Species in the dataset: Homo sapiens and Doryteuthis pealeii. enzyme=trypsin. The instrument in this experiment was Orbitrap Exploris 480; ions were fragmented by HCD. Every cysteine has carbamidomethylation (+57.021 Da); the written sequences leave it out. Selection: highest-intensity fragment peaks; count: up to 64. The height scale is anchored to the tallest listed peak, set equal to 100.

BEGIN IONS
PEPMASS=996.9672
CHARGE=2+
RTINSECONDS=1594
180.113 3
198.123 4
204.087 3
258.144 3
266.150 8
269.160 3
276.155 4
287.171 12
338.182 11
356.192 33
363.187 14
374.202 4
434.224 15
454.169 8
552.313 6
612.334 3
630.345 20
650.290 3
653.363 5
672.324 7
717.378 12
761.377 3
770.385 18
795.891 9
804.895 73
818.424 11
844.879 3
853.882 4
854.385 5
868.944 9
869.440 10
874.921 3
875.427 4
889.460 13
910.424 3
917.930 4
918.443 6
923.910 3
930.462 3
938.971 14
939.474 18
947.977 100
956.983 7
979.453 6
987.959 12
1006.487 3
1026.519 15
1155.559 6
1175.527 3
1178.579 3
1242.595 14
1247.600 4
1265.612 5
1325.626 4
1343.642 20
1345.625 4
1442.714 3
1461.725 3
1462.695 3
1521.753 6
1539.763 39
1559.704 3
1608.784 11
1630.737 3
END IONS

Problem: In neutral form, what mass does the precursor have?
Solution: 1991.920 Da; that is (m/z − 1.00728) times 2.

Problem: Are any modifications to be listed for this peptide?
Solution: Yes. Reportable: phosphorylation on S4.

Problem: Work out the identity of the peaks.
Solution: y2 276.16, y3 363.19, y4 434.22, y6 630.35, y7 717.38, y8 818.42, y9 889.46, y10 1026.52, y11 1155.56, y12 1242.60, y13 1343.64, y13^2+ 672.32, y14 1442.71, y15 1539.76, y15^2+ 770.39, y16^2+ 853.88, y17^2+ 917.93, b3 287.17, b4 454.17, b6 650.29, b15 1559.70, b16 1630.74, b18^2+ 923.91, y2-18 258.14, y6-18 612.33, y13-18 1325.63, y15-18 1521.75, y15-18^2+ 761.38, y16-98 1608.78, y16-98^2+ 804.90, y16-18^2+ 844.88, y17-98^2+ 868.94, b3-18 269.16, b4-98 356.19, b6-98 552.31, b7-98 653.36, b9-98 869.44, b10-98 1006.49, b12-98 1178.58, b13-98 1265.61, b15-98 1461.73, b18-98^2+ 874.92, prec-98^2+ 947.98, prec-18^2+ 987.96, y16^2+ iso1 854.39, b18-98^2+ iso1 875.43

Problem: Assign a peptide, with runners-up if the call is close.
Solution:
- SAKS[Phospho]PVTSEHATSPVASEK (near certain)

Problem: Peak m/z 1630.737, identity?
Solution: The m/z 1630.737 peak is b16, meaning the first 16 residues (SAKSPVTSEHATSPVA), charge 1+.

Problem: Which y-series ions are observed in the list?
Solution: y2, y3, y4, y6, y7, y8, y9, y10, y11, y12, y13, y14, y15, y16 and y17.

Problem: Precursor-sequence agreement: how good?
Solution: Taking 996.9673 as the calculated m/z, the error equals -0.1 ppm.

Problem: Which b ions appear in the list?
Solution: b3, b4, b6, b15, b16 and b18.